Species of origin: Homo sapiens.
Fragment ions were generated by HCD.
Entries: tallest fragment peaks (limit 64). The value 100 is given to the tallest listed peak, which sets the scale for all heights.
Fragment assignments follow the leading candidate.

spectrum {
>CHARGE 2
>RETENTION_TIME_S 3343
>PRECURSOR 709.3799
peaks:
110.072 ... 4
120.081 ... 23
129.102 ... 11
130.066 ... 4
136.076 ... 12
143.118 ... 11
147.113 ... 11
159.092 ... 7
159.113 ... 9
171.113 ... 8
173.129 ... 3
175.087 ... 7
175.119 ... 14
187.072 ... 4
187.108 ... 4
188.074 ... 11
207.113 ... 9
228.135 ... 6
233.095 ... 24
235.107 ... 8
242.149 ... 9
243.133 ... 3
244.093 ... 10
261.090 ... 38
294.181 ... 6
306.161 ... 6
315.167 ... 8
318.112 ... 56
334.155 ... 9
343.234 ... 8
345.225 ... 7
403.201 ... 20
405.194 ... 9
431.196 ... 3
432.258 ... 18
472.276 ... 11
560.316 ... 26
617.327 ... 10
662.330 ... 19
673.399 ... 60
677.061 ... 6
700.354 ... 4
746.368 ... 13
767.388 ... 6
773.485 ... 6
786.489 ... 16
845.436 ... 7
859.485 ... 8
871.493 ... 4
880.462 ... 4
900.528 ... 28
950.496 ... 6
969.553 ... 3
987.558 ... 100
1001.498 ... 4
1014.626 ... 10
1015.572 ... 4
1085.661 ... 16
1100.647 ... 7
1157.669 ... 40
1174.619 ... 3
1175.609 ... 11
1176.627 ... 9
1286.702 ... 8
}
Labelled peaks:
143.118 internal GI-CO
171.113 internal GI
175.119 y1
187.072 internal EG
228.135 internal NI
233.095 a2
242.149 internal LQ
261.090 b2
315.167 internal ISN
318.112 b3
345.225 y3
403.201 a4
431.196 b4
432.258 y4
560.316 y5
673.399 y6
786.489 y7
900.528 y8
969.553 y9-H2O
987.558 y9
1100.647 y10
1157.669 y11
1286.702 y12
ID: MEGISNILQSGIR
ID confidence: very strong, 99%
Mods: none
Precursor mass error: +4.1 ppm
Intensity explained: 61%
Cleavages seen: 11 of 12
Precursor neutral mass: 1416.745 Da